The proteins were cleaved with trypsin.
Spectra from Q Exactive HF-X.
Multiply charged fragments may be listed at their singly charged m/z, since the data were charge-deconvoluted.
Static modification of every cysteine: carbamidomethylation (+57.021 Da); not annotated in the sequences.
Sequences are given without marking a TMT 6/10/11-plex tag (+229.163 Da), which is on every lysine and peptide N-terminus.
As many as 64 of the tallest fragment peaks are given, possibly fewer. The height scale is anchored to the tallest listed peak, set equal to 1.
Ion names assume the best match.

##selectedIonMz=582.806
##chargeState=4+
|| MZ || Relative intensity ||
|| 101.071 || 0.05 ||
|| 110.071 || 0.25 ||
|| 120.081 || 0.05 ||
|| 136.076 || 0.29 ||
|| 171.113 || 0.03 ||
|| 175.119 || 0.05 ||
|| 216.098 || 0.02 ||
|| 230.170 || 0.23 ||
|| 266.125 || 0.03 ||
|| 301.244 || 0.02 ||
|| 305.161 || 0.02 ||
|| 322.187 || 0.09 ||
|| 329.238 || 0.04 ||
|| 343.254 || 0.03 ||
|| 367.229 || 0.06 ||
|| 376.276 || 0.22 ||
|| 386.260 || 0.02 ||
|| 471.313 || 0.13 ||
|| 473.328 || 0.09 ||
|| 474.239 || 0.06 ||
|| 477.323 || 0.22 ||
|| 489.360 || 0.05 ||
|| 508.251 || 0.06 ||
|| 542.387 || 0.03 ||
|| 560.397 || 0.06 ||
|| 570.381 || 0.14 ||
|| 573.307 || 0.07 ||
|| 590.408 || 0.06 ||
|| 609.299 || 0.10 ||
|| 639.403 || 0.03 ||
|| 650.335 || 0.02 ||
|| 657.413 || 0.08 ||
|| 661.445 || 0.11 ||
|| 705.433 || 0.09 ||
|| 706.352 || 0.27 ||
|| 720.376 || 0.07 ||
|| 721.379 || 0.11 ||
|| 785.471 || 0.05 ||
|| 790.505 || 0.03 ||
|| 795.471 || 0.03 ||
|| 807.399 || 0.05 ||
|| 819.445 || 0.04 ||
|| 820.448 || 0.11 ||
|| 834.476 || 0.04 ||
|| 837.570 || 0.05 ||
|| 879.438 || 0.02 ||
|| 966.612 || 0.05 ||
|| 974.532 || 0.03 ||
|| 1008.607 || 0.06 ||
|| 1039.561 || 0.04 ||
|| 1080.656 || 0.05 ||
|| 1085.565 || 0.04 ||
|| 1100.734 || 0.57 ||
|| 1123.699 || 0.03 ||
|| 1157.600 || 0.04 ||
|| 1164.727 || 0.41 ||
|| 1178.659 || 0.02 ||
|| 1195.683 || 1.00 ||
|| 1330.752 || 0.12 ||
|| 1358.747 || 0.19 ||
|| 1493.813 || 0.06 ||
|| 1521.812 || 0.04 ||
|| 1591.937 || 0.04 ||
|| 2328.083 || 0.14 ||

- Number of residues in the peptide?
  15 residues in total.

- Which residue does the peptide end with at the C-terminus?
  Arginine [R].

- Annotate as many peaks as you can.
  m/z 175.119: y1
m/z 322.187: y2
m/z 508.251: y4
m/z 609.299: y5
m/z 706.352: y6
m/z 807.399: y7
m/z 367.229: b1
m/z 837.570: b3
m/z 966.612: b4
m/z 1080.656: b5
m/z 1195.683: b6
m/z 1358.747: b7
m/z 1521.812: b8
m/z 305.161: y2-NH3
m/z 1178.659: b6-NH3
m/z 1330.752: a7
m/z 1493.813: a8
m/z 110.071: imm. H
m/z 120.081: imm. F
m/z 136.076: imm. Y
m/z 230.170: whole tag

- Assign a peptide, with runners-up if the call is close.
  HIKENDYYTPTGEFR
Probability correct: 99%

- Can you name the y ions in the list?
  y1, y2, y4, y5, y6 and y7.

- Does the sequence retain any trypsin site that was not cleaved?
  1, C-terminal to K3.

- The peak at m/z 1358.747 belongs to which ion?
  At m/z 1358.747 the ion is b7, which denotes the first 7 residues (HIKENDY), charge 1+.

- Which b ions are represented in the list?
  b1, b3, b4, b5, b6, b7 and b8.